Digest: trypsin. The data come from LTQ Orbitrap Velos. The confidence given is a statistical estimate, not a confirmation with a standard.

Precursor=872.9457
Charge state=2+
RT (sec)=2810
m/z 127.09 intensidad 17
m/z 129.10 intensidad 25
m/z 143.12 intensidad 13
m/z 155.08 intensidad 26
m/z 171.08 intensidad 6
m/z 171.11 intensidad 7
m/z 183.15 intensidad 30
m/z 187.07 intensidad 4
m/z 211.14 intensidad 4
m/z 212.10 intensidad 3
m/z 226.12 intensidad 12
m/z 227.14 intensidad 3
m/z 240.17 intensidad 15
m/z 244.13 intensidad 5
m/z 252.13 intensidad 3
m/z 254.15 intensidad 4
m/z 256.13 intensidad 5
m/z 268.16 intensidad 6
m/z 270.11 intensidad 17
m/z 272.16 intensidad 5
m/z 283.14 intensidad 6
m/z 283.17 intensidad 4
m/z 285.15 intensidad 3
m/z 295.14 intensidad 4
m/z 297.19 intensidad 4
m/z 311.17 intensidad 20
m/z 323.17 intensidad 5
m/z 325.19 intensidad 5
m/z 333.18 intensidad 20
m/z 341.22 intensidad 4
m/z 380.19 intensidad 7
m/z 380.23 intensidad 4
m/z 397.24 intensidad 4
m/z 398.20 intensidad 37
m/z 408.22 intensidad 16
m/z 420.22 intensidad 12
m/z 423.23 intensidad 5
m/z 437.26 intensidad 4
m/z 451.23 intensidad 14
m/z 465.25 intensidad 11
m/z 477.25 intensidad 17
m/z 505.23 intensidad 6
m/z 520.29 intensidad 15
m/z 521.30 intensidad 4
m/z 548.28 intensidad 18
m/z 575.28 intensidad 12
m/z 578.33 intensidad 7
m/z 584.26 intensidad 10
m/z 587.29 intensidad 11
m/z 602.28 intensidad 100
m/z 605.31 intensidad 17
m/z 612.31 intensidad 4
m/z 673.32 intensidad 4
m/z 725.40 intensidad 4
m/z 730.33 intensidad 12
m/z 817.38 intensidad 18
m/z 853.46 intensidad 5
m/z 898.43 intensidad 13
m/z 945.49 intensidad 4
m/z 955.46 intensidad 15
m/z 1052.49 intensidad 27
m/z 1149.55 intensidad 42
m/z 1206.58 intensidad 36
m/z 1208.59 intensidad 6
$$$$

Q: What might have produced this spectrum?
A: GLTGPIGPPGPAGAPGDKGE, confident

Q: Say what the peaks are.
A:
y3 333.18
y5 505.23
y6 602.28
y7 673.32
y8 730.33
y10 898.43
y11 955.46
y12 1052.49
y13 1149.55
y13^2+ 575.28
y14 1206.58
b2 171.11
b3 272.16
y2-H2O 187.07
y6-H2O 584.26
b3-H2O 254.15
b4-H2O 311.17
b5-H2O 408.22
b6-H2O 521.30
b7-H2O 578.33
a2 143.12
GP-CO internal 127.09
GP internal 155.08
PI-CO internal 183.15
PI internal 211.14
GPA internal 226.12
DK internal 244.13
GPP internal 252.13
TGP internal 256.13
GPI internal 268.16
PGD internal 270.11
GPAG internal 283.14
PGPA internal 323.17
GPIG internal 325.19
PGPAG internal 380.19
PGDK internal 398.20
PPGPA internal 420.22
PGPAGA internal 451.23
PPGPAG internal 477.25

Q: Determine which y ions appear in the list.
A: y3, y5, y6, y7, y8, y10, y11, y12, y13 and y14.

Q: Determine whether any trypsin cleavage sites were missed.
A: Uncut after K18; total 1.

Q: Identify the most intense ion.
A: m/z 602.28 = y6; the last 6 residues (PGDKGE), charge 1+.